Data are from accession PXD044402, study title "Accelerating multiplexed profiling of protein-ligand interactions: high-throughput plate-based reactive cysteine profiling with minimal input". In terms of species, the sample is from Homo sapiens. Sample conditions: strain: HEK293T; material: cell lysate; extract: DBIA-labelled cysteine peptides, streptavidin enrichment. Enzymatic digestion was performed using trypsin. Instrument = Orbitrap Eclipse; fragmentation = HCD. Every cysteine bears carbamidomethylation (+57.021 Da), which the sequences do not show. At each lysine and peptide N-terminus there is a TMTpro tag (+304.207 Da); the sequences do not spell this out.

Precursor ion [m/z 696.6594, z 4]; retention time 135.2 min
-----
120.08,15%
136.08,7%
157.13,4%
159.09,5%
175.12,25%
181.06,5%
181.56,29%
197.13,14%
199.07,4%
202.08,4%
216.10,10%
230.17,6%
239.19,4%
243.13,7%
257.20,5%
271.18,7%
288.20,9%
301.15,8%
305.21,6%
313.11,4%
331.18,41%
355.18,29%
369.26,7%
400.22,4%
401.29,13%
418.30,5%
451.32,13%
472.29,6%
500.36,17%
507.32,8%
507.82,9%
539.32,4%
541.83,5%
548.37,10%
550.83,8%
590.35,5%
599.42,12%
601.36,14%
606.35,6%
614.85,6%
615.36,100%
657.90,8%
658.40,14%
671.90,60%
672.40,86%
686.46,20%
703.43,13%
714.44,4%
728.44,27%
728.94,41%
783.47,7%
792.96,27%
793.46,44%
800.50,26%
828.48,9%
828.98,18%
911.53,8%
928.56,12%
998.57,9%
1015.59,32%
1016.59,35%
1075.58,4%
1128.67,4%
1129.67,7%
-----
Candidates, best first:
  KFESEILEAISQNSVVIIR - confident
Mods: only the fixed ones
Precursor mass error: -0.2 ppm
Matched intensity: 74%
Cleavages seen: 17 of 18
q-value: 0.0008
Protein: ATP-dependent RNA helicase A (DHX9, Q08211)
Protein positions: 392-410
Observed mass: 2782.608 Da
Order not fixed by the main ion series: F2-E3
Ions assigned: b5++ at 615.36; b6++ isotope at 672.40; b6++ at 671.90; b8++ isotope at 793.46; b7++ isotope at 728.94; y9+ isotope at 1016.59; y9+ at 1015.59; b8++ at 792.96; b7++ at 728.44; y7+ at 800.50; y1+ at 175.12; y6+ at 686.46; b9++ isotope at 828.98; y4+ at 500.36; immonium F at 120.08; y3+ at 401.29; y5+ at 599.42; y8+ at 928.56; int SQ at 216.10; b9++ at 828.48; y2+ at 288.20; b3++ isotope at 507.82; y9-NH3+ at 998.57; b4++ at 550.83; b3++ at 507.32; y8-NH3+ at 911.53; int NSV at 301.15; int EI at 243.13; y7-NH3+ at 783.47; y2-NH3+ at 271.18; b1++ at 369.26; tag ion at 305.21; b5-H2O++ at 606.35; b4-H2O++ at 541.83; y10+ at 1128.67; int AISQ at 400.22; int NS at 202.08